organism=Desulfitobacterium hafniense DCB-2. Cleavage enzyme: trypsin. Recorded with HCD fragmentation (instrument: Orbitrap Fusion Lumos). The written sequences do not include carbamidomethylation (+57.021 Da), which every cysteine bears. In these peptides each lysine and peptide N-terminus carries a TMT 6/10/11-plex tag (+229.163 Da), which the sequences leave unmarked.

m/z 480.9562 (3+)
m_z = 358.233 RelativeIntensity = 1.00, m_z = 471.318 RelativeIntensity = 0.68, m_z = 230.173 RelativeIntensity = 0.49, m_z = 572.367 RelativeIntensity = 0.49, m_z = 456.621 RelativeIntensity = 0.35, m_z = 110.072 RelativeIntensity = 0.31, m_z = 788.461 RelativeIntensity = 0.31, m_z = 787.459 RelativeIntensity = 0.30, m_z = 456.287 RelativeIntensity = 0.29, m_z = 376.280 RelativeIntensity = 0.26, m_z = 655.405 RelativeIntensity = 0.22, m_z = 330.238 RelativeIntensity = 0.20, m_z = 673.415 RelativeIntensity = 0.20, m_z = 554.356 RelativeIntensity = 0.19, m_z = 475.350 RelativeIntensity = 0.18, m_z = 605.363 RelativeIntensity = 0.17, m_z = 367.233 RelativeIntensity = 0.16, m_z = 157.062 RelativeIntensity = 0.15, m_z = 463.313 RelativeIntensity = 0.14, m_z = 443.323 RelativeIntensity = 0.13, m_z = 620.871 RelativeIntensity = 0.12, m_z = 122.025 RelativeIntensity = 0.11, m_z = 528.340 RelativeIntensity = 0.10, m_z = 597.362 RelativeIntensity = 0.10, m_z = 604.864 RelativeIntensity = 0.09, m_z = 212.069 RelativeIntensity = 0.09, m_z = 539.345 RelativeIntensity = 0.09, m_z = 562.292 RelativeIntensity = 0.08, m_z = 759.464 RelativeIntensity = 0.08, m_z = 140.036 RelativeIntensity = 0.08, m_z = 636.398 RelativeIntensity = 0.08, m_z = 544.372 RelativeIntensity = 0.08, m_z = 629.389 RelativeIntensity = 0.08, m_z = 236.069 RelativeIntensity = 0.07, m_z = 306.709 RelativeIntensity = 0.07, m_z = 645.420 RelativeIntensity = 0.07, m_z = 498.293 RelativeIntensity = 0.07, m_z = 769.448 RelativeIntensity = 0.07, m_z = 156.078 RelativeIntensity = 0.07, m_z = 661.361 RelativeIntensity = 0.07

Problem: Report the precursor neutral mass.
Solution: Evaluating 3 × (m/z − 1.00728) gives 1439.847 Da.

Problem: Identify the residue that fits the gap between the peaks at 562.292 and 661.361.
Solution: The gap equals 99.069 and corresponds to valine (V), which has a residue mass of 99.068.

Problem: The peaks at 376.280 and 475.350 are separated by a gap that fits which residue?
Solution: The difference is 99.070, which corresponds to valine (V), residue mass 99.068.

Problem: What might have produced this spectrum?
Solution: QM[+15.9949]GVPAHVK (prob. 99%)

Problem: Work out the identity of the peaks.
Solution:
- 376.280: y1+
- 475.350: y2+
- 306.709: y3++
- 358.233: b1+
- 562.292: b3+
- 661.361: b4+
- 498.293: b3-CH4SO+
- 597.362: b4-CH4SO+
- 330.238: a1+
- 110.072: imm(H)
- 230.173: whole tag

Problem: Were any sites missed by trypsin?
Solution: No.

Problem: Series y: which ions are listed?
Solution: y1, y2 and y3.

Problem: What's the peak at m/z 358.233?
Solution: m/z 358.233 is identified as b1+, representing the first residue (Q), charge 1+.